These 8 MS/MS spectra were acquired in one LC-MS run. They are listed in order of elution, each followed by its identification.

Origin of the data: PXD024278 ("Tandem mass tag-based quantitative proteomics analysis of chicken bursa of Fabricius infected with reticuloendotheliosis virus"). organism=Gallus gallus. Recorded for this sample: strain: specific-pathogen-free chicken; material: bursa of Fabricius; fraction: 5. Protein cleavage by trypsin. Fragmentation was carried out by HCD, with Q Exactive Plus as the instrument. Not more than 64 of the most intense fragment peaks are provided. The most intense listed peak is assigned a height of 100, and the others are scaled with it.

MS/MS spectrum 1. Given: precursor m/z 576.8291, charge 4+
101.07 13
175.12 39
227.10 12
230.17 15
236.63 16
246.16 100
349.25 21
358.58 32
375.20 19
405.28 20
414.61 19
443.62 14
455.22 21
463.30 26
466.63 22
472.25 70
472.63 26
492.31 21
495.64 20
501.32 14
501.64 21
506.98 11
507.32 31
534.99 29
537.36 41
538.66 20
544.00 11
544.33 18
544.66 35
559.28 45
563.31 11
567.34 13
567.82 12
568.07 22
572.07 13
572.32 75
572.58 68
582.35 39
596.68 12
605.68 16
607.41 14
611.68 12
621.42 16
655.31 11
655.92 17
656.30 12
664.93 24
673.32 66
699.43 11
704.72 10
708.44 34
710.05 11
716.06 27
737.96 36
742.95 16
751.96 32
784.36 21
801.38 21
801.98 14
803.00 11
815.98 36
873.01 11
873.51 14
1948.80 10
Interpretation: (tmt)-K(tmt)K(tmt)EPASSSQNSPEAR as its M+1 isotope, 99%
Fragment assignments:
m/z 246.16: y2+
m/z 572.32: precursor-NH3++++
m/z 472.25: y4+
m/z 572.58: precursor-NH3++++ iso1
m/z 673.32: y6+
m/z 559.28: y5+
m/z 537.36: b3++
m/z 175.12: y1+
m/z 582.35: b10+++
m/z 815.98: b9++
m/z 708.44: b7++
m/z 358.58: b3+++
m/z 751.96: b8++
m/z 472.63: b7+++
m/z 664.93: b6++
m/z 801.38: y7+
m/z 501.64: b8+++
m/z 784.36: y7-NH3+
m/z 455.22: y4-NH3+
m/z 375.20: y3+
m/z 414.61: b5+++
m/z 544.33: b9+++
m/z 655.92: b6-H2O++
m/z 742.95: b8-H2O++
m/z 236.63: y4++
m/z 621.42: b5++
m/z 230.17: tag ion
m/z 443.62: b6+++
m/z 873.51: b10++ iso1
m/z 101.07: immonium Q
m/z 572.07: precursor-H2O++++
m/z 227.10: internal EP
m/z 656.30: y6-NH3+
m/z 873.01: b10++
m/z 699.43: b7-H2O++
m/z 655.31: y6-H2O+

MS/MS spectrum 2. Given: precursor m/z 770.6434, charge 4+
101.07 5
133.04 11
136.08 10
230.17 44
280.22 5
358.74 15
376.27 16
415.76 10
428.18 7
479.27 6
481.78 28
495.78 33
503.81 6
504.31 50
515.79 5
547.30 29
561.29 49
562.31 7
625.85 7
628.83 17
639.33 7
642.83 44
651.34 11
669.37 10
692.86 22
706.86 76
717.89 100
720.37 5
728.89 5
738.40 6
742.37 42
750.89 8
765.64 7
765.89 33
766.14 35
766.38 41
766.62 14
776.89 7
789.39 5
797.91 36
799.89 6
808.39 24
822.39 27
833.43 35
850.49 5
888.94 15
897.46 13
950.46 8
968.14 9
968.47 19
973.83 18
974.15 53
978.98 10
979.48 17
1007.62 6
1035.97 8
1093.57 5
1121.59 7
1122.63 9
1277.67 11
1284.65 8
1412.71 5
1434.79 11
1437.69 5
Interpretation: (tmt)-K(tmt)ENC(cam)MYQAC(cam)PSQDC(cam)NK(tmt)K(tmt) as its M+2 isotope, 99%
Fragment assignments:
m/z 717.89: y8++
m/z 706.86: b7++
m/z 504.31: y4++
m/z 561.29: b5++
m/z 230.17: tag ion
m/z 642.83: b6++
m/z 742.37: b8++
m/z 766.38: precursor-NH3++++ iso2
m/z 797.91: y9++
m/z 766.14: precursor-NH3++++ iso1
m/z 833.43: y10++
m/z 495.78: b4++
m/z 765.89: precursor-NH3++++
m/z 822.39: b9++
m/z 979.48: y12++ iso1
m/z 376.27: y1+
m/z 358.74: b2++
m/z 888.94: y11-NH3++
m/z 897.46: y11++
m/z 1434.79: y8+
m/z 133.04: immonium C(cam)
m/z 978.98: y12++
m/z 136.08: immonium Y
m/z 669.37: y7++
m/z 415.76: b3++
m/z 1122.63: y5+
m/z 1284.65: b6+
m/z 1035.97: b13++
m/z 765.64: precursor-H2O++++
m/z 625.85: y6++
m/z 1121.59: b5+
m/z 428.18: internal PSQD
m/z 1007.62: y4+
m/z 1412.71: b7+
m/z 101.07: immonium Q
m/z 789.39: y9-NH3++

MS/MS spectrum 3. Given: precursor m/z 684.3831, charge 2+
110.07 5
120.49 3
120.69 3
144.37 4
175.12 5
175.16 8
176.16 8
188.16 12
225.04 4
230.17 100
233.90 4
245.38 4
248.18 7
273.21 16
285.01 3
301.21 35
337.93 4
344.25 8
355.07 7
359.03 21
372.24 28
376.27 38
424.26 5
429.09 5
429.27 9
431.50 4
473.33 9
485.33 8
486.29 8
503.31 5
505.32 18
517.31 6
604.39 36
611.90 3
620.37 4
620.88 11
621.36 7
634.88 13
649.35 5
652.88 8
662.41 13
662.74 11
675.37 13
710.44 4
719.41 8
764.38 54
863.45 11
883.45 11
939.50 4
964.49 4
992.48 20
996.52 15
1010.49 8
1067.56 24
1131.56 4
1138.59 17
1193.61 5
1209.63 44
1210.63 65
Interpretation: (tmt)-AAGGYDVEK(tmt), 99%
Fragment assignments:
m/z 230.17: tag ion
m/z 764.38: b6+
m/z 376.27: y1+
m/z 604.39: y3+
m/z 301.21: b1+
m/z 372.24: b2+
m/z 1067.56: y8+
m/z 992.48: b8+
m/z 505.32: y2+
m/z 273.21: a1+
m/z 996.52: y7+
m/z 675.37: precursor-H2O++
m/z 863.45: b7+
m/z 429.27: b3+
m/z 486.29: b4+
m/z 344.25: a2+
m/z 719.41: y4+
m/z 649.35: b5+
m/z 964.49: a8+
m/z 939.50: y6+

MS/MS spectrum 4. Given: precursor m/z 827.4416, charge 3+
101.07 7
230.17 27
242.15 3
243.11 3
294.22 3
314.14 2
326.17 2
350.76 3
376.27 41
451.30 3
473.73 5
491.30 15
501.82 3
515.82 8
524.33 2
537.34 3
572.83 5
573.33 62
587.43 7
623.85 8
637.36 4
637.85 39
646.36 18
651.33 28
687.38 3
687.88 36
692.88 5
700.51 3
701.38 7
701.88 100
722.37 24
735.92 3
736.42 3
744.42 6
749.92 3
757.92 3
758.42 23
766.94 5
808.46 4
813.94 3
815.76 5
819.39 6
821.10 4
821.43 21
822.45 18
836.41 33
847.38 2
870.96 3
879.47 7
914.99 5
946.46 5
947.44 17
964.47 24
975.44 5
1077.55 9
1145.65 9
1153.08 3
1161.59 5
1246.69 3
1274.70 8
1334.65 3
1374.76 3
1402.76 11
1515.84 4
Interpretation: (tmt)-K(tmt)LGGSEDEQIQNAC(cam)DK(tmt) as its M+1 isotope, 99%
Fragment assignments:
m/z 701.88: b9++
m/z 573.33: b7++
m/z 376.27: y1+
m/z 637.85: b8++
m/z 836.41: y5+
m/z 651.33: y3+
m/z 230.17: tag ion
m/z 964.47: y6+
m/z 722.37: y4+
m/z 758.42: b10++
m/z 821.43: precursor-NH3+++
m/z 822.45: b11++
m/z 947.44: y6-NH3+
m/z 491.30: y2+
m/z 1402.76: b9+
m/z 1077.55: y7+
m/z 1145.65: b7+
m/z 515.82: b6++
m/z 1274.70: b8+
m/z 879.47: b12++
m/z 101.07: immonium Q
m/z 587.43: b1+
m/z 819.39: y5-NH3+
m/z 692.88: b9-H2O++
m/z 914.99: b13++
m/z 946.46: y6-H2O+
m/z 473.73: y6-H2O++
m/z 821.10: precursor-H2O+++
m/z 1515.84: b10+
m/z 294.22: b1++
m/z 451.30: b5++
m/z 242.15: internal QI
m/z 813.94: b11-NH3++
m/z 870.96: b12-NH3++
m/z 700.51: b2+
m/z 749.92: b10-NH3++
m/z 350.76: b2++
m/z 1374.76: a9+
m/z 1334.65: y9+
m/z 243.11: internal QN
m/z 326.17: y3++
m/z 314.14: internal QNA

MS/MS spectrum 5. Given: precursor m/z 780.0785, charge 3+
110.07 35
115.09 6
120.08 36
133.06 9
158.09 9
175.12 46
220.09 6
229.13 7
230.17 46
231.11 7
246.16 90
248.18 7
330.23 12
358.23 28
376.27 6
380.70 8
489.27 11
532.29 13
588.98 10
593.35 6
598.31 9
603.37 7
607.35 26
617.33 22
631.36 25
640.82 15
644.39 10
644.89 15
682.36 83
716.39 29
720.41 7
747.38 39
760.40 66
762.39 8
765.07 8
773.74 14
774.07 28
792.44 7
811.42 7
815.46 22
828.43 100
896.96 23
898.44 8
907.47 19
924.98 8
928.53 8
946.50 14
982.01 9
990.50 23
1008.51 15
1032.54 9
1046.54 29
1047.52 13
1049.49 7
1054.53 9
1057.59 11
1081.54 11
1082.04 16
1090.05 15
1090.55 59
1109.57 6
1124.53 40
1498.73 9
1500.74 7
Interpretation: (tmt)-QMQVVLERPETDHVAEAR as its M+1 isotope, 99%
Fragment assignments:
m/z 828.43: b12++
m/z 246.16: y2+
m/z 682.36: y6+
m/z 230.17: tag ion
m/z 175.12: y1+
m/z 1124.53: y10+
m/z 110.07: immonium H
m/z 716.39: b4+
m/z 1046.54: b16++
m/z 774.07: precursor-NH3+++
m/z 358.23: b1+
m/z 607.35: b8++
m/z 896.96: b13++
m/z 990.50: y17++
m/z 617.33: b3+
m/z 815.46: b5+
m/z 640.82: y11++
m/z 773.74: precursor-H2O+++
m/z 946.50: b14++
m/z 330.23: a1+
m/z 489.27: b2+
m/z 1057.59: b7+
m/z 982.01: b15++
m/z 158.09: y1-NH3+
m/z 898.44: y8+
m/z 924.98: y16++
m/z 720.41: b10++
m/z 811.42: y14++
m/z 229.13: y2-NH3+

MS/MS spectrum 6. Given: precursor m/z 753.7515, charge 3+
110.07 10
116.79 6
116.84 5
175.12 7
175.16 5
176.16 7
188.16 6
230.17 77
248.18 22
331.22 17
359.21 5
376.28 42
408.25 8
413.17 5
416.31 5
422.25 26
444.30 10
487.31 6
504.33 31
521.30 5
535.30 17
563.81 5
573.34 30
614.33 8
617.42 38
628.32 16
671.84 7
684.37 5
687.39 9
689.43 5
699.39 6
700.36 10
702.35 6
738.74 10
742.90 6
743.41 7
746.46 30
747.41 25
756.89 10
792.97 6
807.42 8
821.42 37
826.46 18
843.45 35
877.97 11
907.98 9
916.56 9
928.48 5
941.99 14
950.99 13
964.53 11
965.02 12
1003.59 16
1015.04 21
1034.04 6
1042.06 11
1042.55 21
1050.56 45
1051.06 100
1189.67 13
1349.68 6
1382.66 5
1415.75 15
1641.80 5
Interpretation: (tmt)-TIENRPEGESGIELQK(tmt) as its M+1 isotope, 99%
Fragment assignments:
m/z 230.17: tag ion
m/z 376.28: y1+
m/z 617.42: y3+
m/z 821.42: b13++
m/z 843.45: y13++
m/z 504.33: y2+
m/z 746.46: y4+
m/z 573.34: b3+
m/z 422.25: b5++
m/z 747.41: precursor-H2O+++
m/z 826.46: b5-NH3+
m/z 331.22: b1+
m/z 535.30: b7++
m/z 628.32: b9++
m/z 1003.59: y7+
m/z 1415.75: y11+
m/z 941.99: b15++
m/z 1189.67: y9+
m/z 964.53: y15++
m/z 877.97: b14++
m/z 756.89: b12++
m/z 700.36: b11++
m/z 444.30: b2+
m/z 916.56: y6+
m/z 907.98: y14++
m/z 687.39: b4+
m/z 671.84: b10++
m/z 699.39: y11-H2O++
m/z 487.31: y2-NH3+
m/z 1382.66: b11-NH3+
m/z 413.17: internal PEGE
m/z 1641.80: b13+
m/z 563.81: b8++
m/z 416.31: a2+

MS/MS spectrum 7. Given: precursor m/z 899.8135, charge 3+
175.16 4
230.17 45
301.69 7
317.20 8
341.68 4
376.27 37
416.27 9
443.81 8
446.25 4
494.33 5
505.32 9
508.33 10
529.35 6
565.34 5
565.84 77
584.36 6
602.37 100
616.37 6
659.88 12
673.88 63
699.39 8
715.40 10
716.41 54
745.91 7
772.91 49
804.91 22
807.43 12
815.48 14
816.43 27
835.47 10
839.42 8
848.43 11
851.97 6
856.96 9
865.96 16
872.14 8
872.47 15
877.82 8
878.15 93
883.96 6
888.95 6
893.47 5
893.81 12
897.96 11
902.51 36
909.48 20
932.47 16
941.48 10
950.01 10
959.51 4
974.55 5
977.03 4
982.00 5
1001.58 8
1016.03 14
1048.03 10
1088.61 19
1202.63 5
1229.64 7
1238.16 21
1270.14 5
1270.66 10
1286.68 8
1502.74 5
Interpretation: (tmt)-SVLK(tmt)EDTDM(ox)DSVSVNPEK(tmt) as its M+1 isotope, 99%
Fragment assignments:
m/z 602.37: y3+
m/z 878.15: precursor-CH4SO+++
m/z 565.84: b6++
m/z 673.88: b8++
m/z 716.41: y4+
m/z 230.17: tag ion
m/z 376.27: y1+
m/z 902.51: y6+
m/z 804.91: b10++
m/z 1088.61: y8+
m/z 932.47: b13-H2O++
m/z 815.48: y5+
m/z 893.81: precursor-NH3+++
m/z 897.96: b12++
m/z 848.43: b11++
m/z 508.33: b5++
m/z 1048.03: b15++
m/z 941.48: b13++
m/z 416.27: b2+
m/z 505.32: y2+
m/z 317.20: b1+
m/z 443.81: b4++
m/z 699.39: y4-NH3+
m/z 1001.58: y7+
m/z 839.42: b11-H2O++
m/z 1286.68: y10-CH4SO+
m/z 301.69: y3++
m/z 888.95: b12-H2O++
m/z 616.37: b7++
m/z 529.35: b3+
m/z 584.36: y3-H2O+
m/z 893.47: precursor-H2O+++
m/z 982.00: b14-H2O++

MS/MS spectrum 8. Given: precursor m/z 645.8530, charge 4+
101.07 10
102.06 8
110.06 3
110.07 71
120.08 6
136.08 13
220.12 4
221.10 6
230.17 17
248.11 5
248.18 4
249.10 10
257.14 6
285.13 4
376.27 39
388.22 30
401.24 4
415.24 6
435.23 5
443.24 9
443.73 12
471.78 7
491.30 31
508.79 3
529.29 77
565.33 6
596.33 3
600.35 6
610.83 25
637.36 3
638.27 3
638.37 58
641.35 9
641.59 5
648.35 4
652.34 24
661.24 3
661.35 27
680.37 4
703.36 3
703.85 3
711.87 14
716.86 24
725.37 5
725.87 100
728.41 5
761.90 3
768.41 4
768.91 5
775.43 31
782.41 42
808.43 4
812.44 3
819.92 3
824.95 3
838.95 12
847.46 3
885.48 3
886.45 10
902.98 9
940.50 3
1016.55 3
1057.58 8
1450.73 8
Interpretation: (tmt)-RPASSTIDYTELLQHFDK(tmt) as its M+1 isotope, 99%
Fragment assignments:
m/z 725.87: b11++
m/z 529.29: b8++
m/z 110.07: immonium H
m/z 638.37: y3+
m/z 782.41: b12++
m/z 376.27: y1+
m/z 491.30: y2+
m/z 775.43: y4+
m/z 388.22: y4++
m/z 661.35: b10++
m/z 610.83: b9++
m/z 716.86: b11-H2O++
m/z 652.34: b10-H2O++
m/z 230.17: tag ion
m/z 136.08: immonium Y
m/z 838.95: b13++
m/z 443.73: y5-NH3++
m/z 101.07: immonium Q
m/z 886.45: y5-NH3+
m/z 902.98: b14++
m/z 443.24: y5-H2O++
m/z 641.35: precursor-NH3++++
m/z 102.06: immonium E
m/z 1057.58: b8+
m/z 1450.73: b11+
m/z 471.78: b7++
m/z 415.24: b6++
m/z 120.08: immonium F
m/z 565.33: y7++
m/z 257.14: internal HF-CO
m/z 285.13: internal HF
m/z 680.37: y9++
m/z 508.79: y6++
m/z 761.90: y10++
m/z 812.44: b6-NH3+
m/z 885.48: y5-H2O+